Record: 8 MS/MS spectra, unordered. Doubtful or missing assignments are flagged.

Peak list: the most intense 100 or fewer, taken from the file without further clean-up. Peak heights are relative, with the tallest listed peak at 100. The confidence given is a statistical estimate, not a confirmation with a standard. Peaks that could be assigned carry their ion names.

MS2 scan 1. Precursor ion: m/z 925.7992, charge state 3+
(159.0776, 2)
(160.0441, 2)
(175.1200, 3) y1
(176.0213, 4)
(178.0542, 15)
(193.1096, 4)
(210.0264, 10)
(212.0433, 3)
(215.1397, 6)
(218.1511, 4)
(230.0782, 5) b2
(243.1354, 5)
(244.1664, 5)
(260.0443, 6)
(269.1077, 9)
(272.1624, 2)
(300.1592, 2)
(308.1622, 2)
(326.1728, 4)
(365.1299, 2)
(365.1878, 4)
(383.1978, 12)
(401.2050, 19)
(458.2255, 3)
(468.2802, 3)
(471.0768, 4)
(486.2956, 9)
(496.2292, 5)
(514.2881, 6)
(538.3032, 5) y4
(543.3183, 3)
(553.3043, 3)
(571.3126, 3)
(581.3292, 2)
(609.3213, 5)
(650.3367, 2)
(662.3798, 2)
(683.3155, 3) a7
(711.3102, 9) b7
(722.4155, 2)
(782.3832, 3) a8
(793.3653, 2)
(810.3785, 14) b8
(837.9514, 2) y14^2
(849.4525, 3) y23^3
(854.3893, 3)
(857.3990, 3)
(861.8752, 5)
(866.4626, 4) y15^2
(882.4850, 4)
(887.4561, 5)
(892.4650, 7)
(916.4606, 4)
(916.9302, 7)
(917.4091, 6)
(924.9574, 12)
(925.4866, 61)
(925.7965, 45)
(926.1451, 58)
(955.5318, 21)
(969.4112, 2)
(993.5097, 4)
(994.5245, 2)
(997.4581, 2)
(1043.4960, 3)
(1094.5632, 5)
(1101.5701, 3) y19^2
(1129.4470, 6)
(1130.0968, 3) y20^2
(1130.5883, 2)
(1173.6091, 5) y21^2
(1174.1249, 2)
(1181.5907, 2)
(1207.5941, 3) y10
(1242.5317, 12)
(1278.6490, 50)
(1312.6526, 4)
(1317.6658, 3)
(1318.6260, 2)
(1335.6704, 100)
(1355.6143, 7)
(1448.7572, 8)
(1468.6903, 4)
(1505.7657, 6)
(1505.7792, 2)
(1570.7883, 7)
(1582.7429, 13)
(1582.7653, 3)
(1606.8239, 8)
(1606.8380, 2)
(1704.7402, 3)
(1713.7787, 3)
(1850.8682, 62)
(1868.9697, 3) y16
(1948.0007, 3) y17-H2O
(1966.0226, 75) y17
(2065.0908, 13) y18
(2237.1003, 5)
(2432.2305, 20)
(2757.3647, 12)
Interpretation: NN(+0.98)ISSGHVPHGPLTRPSEQLDYLSR
Chance of being right: 0.85
Lower-ranked matches: N(+0.98)NISSGHVPHGPLTRPSEQLDYLSR 0.15

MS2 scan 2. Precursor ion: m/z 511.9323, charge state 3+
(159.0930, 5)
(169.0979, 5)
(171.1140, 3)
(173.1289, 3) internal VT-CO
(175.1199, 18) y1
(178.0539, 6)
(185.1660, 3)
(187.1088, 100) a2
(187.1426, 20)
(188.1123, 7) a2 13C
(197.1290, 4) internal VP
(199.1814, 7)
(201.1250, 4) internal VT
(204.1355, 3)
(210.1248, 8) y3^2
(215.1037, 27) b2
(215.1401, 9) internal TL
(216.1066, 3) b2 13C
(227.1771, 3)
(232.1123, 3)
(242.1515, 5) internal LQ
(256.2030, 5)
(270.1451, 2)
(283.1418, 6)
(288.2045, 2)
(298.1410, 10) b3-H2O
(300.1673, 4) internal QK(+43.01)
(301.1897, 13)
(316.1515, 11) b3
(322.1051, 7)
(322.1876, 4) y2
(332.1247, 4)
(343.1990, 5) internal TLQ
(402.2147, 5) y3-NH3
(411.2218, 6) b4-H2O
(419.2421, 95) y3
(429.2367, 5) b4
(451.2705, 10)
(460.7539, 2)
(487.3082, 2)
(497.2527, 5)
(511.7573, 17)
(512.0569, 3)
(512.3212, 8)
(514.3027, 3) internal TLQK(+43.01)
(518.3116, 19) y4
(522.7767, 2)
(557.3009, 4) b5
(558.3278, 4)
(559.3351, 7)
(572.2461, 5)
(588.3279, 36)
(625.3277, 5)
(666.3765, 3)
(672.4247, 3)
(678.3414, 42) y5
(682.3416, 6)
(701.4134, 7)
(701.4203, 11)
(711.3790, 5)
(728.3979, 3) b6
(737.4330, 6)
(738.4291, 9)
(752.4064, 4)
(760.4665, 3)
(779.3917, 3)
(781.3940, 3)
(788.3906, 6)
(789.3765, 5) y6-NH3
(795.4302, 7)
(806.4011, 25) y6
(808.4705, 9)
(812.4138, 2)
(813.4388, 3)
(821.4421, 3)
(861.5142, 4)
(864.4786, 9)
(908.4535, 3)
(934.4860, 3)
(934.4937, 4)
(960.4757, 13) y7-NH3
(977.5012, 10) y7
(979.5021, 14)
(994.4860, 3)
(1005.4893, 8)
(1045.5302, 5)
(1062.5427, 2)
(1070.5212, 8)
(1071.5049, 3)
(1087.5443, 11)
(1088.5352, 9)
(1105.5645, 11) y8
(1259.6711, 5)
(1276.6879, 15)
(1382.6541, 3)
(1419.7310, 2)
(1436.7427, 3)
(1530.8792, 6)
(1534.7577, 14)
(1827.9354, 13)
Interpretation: DVTLQK(+43.01)QC(+57.02)VPFR
Chance of being right: 0.90
Lower-ranked matches: n/a

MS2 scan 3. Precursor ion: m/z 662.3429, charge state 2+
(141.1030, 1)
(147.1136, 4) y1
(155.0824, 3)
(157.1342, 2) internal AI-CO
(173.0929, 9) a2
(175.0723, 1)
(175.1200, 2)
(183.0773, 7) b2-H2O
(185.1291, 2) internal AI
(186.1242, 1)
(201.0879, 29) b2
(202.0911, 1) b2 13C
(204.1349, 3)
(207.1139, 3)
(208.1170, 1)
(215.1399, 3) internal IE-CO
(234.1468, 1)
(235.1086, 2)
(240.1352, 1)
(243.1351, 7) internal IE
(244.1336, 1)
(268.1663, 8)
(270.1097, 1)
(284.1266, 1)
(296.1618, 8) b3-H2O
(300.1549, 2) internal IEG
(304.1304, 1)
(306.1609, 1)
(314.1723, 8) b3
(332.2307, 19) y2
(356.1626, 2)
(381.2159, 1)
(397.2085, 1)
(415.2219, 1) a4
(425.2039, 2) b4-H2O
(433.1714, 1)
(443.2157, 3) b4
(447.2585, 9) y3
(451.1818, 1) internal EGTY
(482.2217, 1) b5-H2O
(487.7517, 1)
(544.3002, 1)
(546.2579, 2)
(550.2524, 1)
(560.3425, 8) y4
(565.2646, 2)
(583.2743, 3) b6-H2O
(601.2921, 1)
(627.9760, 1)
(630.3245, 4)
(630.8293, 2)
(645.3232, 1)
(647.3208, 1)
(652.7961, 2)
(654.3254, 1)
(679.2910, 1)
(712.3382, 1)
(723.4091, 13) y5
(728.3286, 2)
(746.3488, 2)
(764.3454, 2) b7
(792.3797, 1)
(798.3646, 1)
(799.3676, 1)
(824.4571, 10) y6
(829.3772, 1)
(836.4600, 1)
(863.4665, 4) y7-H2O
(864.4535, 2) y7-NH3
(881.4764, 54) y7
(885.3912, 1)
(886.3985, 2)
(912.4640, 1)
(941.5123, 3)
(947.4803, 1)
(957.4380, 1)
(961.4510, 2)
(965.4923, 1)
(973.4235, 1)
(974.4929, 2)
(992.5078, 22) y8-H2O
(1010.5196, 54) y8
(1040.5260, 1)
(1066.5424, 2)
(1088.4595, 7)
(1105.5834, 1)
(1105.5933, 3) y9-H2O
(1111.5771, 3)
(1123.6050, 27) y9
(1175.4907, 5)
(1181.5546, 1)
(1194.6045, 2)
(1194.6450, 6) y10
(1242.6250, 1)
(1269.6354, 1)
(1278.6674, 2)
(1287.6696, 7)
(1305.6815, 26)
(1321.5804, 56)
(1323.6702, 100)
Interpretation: EAIEGTYIDK(+57.02)K
Chance of being right: 0.70
Lower-ranked matches: n/a

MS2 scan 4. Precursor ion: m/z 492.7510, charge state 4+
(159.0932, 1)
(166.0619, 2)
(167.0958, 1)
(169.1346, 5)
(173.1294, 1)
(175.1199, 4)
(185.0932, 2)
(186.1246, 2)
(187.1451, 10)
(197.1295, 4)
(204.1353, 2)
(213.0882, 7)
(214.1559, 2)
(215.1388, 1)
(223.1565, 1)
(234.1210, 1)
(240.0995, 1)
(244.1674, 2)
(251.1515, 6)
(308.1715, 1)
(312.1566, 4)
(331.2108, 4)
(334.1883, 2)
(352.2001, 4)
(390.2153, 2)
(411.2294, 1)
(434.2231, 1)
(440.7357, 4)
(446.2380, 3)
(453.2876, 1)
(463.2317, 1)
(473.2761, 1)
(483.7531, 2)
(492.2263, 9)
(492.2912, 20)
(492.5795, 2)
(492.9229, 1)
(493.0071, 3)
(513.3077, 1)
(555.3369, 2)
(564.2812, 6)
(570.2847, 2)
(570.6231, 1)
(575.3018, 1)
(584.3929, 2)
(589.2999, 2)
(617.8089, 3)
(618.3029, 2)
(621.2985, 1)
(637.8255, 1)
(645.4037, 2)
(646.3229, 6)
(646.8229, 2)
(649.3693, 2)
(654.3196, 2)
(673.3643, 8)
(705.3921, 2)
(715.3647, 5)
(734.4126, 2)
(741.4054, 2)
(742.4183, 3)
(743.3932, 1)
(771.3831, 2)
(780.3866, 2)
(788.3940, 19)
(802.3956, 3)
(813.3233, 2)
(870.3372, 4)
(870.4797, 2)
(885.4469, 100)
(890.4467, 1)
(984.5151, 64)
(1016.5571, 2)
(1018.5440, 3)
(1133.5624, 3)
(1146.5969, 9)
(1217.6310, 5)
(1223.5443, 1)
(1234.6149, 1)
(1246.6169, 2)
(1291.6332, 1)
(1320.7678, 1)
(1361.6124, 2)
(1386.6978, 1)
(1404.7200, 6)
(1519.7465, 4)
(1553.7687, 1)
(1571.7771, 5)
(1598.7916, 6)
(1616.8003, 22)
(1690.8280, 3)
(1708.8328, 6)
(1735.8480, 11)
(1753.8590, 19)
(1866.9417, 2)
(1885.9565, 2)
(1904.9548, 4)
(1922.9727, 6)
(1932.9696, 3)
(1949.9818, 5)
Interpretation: no reliable match

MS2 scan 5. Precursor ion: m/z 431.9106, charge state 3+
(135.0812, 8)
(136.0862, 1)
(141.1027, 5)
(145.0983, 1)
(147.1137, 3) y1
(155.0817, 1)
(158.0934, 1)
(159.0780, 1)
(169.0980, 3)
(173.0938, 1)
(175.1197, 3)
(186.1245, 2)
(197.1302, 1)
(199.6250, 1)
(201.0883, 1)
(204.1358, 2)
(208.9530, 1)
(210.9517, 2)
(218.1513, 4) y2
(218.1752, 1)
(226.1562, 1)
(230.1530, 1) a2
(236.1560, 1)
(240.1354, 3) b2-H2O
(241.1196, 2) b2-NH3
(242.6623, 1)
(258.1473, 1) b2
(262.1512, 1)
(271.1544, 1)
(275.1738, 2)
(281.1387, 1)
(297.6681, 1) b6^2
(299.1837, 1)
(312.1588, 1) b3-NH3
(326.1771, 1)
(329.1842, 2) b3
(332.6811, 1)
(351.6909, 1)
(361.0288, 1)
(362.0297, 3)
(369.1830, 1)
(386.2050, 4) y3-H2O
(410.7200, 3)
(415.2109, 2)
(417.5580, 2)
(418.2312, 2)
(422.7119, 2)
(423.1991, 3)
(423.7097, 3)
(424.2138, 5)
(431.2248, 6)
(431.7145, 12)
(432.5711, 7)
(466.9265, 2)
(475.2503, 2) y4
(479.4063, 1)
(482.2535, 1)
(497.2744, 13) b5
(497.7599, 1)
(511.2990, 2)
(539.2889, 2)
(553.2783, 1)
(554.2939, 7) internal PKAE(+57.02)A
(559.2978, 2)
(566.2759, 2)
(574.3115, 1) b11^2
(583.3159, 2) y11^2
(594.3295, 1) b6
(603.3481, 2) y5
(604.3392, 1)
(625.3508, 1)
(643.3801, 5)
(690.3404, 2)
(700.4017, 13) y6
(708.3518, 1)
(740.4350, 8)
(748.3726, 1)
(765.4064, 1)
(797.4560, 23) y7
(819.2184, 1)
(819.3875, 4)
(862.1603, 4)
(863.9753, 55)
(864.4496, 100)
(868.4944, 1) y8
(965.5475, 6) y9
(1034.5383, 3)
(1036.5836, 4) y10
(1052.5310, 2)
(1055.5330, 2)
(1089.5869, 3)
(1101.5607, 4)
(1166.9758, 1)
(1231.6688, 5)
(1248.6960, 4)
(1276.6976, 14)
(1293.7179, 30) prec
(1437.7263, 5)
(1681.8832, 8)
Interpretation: KEAPAPPKAE(+57.02)AK
Chance of being right: 0.45
Lower-ranked matches: KEAPAPPK(+57.02)AEAK 0.25

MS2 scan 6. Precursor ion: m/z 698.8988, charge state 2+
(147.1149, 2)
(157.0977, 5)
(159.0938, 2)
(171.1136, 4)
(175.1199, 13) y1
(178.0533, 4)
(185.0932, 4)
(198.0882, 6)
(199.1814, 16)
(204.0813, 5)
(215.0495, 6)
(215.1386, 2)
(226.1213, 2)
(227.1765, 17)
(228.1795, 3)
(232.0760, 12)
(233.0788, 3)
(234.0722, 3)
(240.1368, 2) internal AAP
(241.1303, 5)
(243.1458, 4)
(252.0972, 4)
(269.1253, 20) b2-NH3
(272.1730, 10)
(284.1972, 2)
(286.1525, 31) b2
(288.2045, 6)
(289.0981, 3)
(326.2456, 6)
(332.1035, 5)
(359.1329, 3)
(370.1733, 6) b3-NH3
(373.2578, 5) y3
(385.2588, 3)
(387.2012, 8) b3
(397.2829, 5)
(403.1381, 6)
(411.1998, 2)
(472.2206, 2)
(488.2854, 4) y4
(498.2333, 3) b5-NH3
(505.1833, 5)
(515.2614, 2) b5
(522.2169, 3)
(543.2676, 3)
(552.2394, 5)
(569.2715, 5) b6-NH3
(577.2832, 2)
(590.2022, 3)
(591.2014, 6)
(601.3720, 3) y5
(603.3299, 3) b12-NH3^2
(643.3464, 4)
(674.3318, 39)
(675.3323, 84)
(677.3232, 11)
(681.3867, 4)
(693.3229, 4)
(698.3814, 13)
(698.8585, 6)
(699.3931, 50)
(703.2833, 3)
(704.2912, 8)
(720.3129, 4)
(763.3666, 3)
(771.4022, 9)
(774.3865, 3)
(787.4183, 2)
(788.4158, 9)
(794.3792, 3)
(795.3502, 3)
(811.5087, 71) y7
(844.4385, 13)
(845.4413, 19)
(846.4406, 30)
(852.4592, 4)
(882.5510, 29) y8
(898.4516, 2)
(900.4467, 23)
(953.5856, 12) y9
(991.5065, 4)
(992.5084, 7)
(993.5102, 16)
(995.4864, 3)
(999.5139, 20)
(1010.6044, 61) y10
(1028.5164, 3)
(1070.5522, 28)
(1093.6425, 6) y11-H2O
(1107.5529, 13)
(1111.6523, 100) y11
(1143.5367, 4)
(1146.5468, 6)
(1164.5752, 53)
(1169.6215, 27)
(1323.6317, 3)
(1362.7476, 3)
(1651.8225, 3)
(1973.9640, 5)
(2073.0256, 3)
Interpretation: NK(+43.01)TGAAPIIDVVR
Chance of being right: 0.80
Lower-ranked matches: (+43.01)-NKTGAAPIIDVVR 0.05

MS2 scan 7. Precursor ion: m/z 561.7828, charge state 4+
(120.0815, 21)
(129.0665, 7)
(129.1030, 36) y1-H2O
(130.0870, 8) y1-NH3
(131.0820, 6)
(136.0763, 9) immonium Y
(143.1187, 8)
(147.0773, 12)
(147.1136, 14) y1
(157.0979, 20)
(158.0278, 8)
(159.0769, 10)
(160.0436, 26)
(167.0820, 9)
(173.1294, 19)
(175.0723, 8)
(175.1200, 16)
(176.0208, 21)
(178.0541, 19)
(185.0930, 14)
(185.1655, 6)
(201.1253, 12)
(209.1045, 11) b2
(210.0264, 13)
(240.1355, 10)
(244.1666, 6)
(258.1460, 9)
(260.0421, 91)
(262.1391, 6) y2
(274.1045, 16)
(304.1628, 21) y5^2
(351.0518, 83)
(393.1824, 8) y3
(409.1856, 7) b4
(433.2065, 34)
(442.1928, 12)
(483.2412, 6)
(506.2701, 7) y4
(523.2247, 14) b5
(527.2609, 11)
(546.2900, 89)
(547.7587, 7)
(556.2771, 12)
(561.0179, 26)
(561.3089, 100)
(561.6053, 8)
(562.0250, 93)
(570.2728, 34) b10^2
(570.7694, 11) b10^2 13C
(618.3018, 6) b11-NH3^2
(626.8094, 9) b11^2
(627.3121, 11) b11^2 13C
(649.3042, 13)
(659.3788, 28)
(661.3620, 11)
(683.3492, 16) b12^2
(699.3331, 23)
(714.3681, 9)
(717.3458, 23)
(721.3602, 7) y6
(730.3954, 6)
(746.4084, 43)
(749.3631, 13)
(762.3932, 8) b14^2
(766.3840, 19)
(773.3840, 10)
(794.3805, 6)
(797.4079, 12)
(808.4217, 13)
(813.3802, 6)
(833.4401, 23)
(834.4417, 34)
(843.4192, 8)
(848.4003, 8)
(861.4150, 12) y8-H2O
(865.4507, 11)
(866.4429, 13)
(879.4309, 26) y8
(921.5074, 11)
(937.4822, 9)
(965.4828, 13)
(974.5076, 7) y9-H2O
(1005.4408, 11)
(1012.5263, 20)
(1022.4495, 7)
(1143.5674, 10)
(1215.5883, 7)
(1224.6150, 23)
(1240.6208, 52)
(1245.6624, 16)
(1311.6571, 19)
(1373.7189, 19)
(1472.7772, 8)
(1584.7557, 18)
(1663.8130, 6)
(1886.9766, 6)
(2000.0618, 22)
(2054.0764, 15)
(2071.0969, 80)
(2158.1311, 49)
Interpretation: HAAENPGK(+57.02)YNILGTNTIMDK
Chance of being right: 0.35
Lower-ranked matches: n/a

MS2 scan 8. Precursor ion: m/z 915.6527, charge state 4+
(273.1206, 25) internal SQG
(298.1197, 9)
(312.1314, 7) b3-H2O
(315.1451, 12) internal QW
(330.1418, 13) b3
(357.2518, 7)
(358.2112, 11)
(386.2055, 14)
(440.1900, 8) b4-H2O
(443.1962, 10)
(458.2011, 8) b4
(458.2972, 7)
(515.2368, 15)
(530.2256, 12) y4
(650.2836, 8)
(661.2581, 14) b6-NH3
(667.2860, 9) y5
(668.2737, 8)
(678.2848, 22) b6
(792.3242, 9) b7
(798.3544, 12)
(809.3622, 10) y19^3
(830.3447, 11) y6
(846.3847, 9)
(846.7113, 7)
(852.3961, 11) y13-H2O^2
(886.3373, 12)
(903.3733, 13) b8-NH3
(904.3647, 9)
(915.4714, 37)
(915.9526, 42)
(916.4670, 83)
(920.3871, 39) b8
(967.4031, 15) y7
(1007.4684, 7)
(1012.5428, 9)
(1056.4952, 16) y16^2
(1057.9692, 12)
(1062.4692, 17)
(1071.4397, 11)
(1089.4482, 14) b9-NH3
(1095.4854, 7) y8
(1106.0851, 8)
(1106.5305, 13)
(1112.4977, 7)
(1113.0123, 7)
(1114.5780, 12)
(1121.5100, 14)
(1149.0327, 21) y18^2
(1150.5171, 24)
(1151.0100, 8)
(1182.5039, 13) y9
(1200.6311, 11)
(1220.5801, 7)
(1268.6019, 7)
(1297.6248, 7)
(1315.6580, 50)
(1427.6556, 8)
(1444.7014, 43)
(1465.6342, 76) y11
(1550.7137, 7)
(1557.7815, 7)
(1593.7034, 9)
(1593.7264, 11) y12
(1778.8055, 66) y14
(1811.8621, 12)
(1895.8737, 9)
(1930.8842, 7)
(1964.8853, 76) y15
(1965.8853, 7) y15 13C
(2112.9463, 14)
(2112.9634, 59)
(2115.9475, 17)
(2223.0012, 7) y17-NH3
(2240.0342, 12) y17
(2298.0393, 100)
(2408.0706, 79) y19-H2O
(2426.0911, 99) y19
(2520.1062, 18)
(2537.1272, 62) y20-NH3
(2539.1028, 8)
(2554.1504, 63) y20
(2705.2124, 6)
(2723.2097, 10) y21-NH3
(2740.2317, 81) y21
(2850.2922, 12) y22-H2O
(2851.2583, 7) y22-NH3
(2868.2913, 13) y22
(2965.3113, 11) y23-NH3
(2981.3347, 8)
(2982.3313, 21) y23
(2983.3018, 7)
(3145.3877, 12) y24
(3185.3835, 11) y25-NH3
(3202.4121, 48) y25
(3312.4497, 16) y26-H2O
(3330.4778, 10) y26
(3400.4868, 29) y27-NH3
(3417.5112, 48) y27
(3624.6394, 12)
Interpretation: NQSQGYNQWQQ(+0.98)GQFWGQKPWSQHYHQGYY
Chance of being right: 0.65
Lower-ranked matches: NQSQGYNQWQ(+0.98)QGQFWGQKPWSQHYHQGYY 0.20; NQSQGYNQWQQGQ(+0.98)FWGQKPWSQHYHQGYY 0.10

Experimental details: Sample species: Homo sapiens. The study presents a statistical segmentation method to find variable-length functional sequence motifs in long non-coding RNAs. Mass spectrometry was used to identify proteins bound in RNA pull-down assays with GC-rich motifs of the lncRNA SNHG14. Six pull-down samples were run. enzyme=trypsin. Which instrument? Orbitrap Exploris 480. Multiply charged fragments may be listed at their singly charged m/z, since the data were charge-deconvoluted.